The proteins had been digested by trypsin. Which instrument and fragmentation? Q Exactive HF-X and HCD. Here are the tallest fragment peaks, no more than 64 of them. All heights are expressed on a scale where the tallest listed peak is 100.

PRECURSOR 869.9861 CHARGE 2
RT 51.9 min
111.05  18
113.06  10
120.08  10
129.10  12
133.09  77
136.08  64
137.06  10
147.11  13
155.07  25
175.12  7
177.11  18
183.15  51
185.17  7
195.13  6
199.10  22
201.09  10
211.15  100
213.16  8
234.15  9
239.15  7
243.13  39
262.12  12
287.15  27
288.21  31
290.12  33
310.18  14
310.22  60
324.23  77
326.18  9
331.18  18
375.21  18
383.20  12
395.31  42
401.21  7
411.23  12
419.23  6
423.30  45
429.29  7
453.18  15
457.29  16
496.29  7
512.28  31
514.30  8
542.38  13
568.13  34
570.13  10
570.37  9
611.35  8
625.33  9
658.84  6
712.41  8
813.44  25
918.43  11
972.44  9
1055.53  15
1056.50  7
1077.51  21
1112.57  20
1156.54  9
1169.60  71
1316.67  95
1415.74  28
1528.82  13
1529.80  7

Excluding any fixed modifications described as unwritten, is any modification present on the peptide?
Nope.

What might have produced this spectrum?
1) LPLVFGGSQQTVTTYK (prob. 0.99)

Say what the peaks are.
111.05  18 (?)
113.06  10 (?)
120.08  10 (imm(F))
129.10  12 (y1-H2O)
133.09  77 (?)
136.08  64 (imm(Y))
137.06  10 (?)
147.11  13 (y1)
155.07  25 (?)
175.12  7 (?)
177.11  18 (?)
183.15  51 (a2)
185.17  7 (int LV-CO)
195.13  6 (?)
199.10  22 (?)
201.09  10 (?)
211.15  100 (b2)
213.16  8 (int LV)
234.15  9 (?)
239.15  7 (?)
243.13  39 (?)
262.12  12 (int FGG)
287.15  27 (?)
288.21  31 (?)
290.12  33 (?)
310.18  14 (y2)
310.22  60 (int PLV)
324.23  77 (b3)
326.18  9 (?)
331.18  18 (?)
375.21  18 (?)
383.20  12 (?)
395.31  42 (a4)
401.21  7 (?)
411.23  12 (y3)
419.23  6 (?)
423.30  45 (b4)
429.29  7 (?)
453.18  15 (?)
457.29  16 (int PLVF)
496.29  7 (?)
512.28  31 (y4)
514.30  8 (?)
542.38  13 (a5)
568.13  34 (?)
570.13  10 (?)
570.37  9 (b5)
611.35  8 (y5)
625.33  9 (?)
658.84  6 (y12^2)
712.41  8 (?)
813.44  25 (y15^2)
918.43  11 (?)
972.44  9 (?)
1055.53  15 (?)
1056.50  7 (?)
1077.51  21 (?)
1112.57  20 (y10)
1156.54  9 (?)
1169.60  71 (y11)
1316.67  95 (y12)
1415.74  28 (y13)
1528.82  13 (y14)
1529.80  7 (?)

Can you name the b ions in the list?
b2, b3, b4 and b5.